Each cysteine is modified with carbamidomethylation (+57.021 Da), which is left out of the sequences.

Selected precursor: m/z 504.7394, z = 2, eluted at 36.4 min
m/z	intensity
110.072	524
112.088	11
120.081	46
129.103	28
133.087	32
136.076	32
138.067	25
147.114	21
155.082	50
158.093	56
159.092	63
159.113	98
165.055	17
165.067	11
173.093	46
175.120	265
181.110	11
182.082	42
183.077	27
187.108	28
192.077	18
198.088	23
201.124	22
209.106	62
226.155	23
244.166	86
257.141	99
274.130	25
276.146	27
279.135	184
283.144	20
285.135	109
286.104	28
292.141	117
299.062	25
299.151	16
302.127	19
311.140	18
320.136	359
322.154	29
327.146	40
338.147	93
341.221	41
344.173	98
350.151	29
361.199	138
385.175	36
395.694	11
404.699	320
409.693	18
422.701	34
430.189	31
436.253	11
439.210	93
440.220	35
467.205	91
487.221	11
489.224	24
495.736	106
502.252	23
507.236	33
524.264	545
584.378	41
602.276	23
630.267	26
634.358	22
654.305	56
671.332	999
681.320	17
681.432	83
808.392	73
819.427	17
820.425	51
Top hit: EAHFYWR
Estimated confidence: high
Modifications: none | Theoretical neutral mass: 1007.4613 Da | Intensity explained: 73% | From protein: P2X purinoceptor 6 (P2RX6, O15547) | Order taken from the database: none
Peak labels:
ion	m/z
imm(H)	110.072
imm(R-NH3)	112.088
imm(F)	120.081
imm(Y)	136.076
y_1-NH3	158.093
imm(W)	159.092
a_2	173.093
y_1	175.120
int. AH-CO	181.110
b_2-H2O	183.077
int. AH	209.106
int. HF-CO	257.141
int. FY-CO	283.144
int. HF	285.135
int. FY	311.140
b_3-H2O	320.136
int. YW-CO	322.154
b_3	338.147
y_2-NH3	344.173
int. YW	350.151
y_2	361.199
y_5(2+)	404.699
y_6(2+)	440.220
b_4-H2O	467.205
p-H2O(2+)	495.736
y_3-NH3	507.236
y_3	524.264
b_5-H2O	630.267
y_4-NH3	654.305
y_4	671.332
y_5	808.392

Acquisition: This one is from Homo sapiens. Proteins were subjected to digestion with trypsin. Ions fragmented via HCD.